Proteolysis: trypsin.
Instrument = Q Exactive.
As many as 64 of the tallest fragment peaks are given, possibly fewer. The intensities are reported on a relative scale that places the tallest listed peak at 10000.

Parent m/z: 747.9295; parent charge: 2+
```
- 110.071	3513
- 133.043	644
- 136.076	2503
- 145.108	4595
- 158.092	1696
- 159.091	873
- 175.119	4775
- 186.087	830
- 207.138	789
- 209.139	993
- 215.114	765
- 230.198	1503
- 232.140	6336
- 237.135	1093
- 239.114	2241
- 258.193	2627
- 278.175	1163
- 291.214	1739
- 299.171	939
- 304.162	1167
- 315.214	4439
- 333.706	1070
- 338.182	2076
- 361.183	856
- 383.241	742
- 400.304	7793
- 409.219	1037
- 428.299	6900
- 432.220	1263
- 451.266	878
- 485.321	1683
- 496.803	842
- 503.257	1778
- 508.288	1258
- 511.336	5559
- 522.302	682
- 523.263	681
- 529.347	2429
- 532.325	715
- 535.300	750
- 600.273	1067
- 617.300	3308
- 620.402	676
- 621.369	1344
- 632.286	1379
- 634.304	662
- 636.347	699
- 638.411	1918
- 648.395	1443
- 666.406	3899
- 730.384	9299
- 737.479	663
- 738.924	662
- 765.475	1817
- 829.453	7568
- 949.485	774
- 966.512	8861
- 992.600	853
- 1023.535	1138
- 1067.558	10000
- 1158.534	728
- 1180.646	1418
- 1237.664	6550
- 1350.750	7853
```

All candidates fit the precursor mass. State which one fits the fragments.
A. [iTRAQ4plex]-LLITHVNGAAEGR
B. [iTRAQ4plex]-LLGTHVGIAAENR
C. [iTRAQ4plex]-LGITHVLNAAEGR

C fits best.

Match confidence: 0.99
Fragment assignments: immonium H at 110.07, whole tag at 145.11, y1-NH3+ at 158.09, y1+ at 175.12, int NA at 186.09, int HV-CO at 209.14, y2-NH3+ at 215.11, a1+ at 230.20, y2+ at 232.14, int HV at 237.14, int TH at 239.11, b1+ at 258.19, int LNA at 299.17, b2+ at 315.21, int THV at 338.18, y3+ at 361.18, b6++ at 383.24, a3+ at 400.30, int GITH at 409.22, b3+ at 428.30, y4+ at 432.22, int ITHV at 451.27, b8++ at 496.80, y5+ at 503.26, b4-H2O+ at 511.34, b4+ at 529.35, b9++ at 532.33, y6-NH3+ at 600.27, y6+ at 617.30, a5+ at 638.41, b5-H2O+ at 648.40, b5+ at 666.41, y7+ at 730.38, a6+ at 737.48, precursor-H2O++ at 738.92, b6+ at 765.48, y8+ at 829.45, y9-NH3+ at 949.49, y9+ at 966.51, b8+ at 992.60, y10+ at 1067.56, y11+ at 1180.65, y12+ at 1237.66